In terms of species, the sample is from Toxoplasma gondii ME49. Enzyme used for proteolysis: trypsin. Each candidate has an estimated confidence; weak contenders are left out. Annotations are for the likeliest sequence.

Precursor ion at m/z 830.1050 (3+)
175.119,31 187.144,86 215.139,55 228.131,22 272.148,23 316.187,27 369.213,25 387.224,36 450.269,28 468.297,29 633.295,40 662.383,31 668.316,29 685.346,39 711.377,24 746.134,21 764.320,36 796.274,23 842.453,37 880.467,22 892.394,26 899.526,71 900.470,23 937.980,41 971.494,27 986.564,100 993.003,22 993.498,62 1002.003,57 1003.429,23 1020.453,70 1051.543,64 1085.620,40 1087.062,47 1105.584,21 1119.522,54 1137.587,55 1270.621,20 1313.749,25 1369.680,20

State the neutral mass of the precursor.
The calculation (m/z − 1.00728) × 3 returns 2487.293 Da.

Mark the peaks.
* 175.119 = y1 +R
* 899.526 = y8
* 450.269 = y8++
* 986.564 = y9 +S
* 1313.749 = y12 +DIV
* 880.467 = y16++
* 937.980 = y17++ +D
* 1002.003 = y18++ +Q
* 1051.543 = y19++ +V
* 1087.062 = y20++ +A
* 1137.587 = y21++ +T
* 215.139 = b2 +TL
* 316.187 = b3 +T
* 387.224 = b4 +A
* 993.003 = y18-H2O++
* 993.498 = y18-NH3++
* 1105.584 = y21-CH4SO++
* 369.213 = b4-H2O
* 187.144 = a2

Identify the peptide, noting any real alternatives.
TLTAVQDGM[+15.9949]LEDIVSPTEIVGKR
Confidence in the match: confident
Probably mixed in: SRVDVWVEGAGNVVQQMGQDASR [z=3] - y6 633.295, b7 842.453, y8 892.394, b8 971.494, y9 1020.453, y10 1119.522, b12 1270.621, b13 1369.680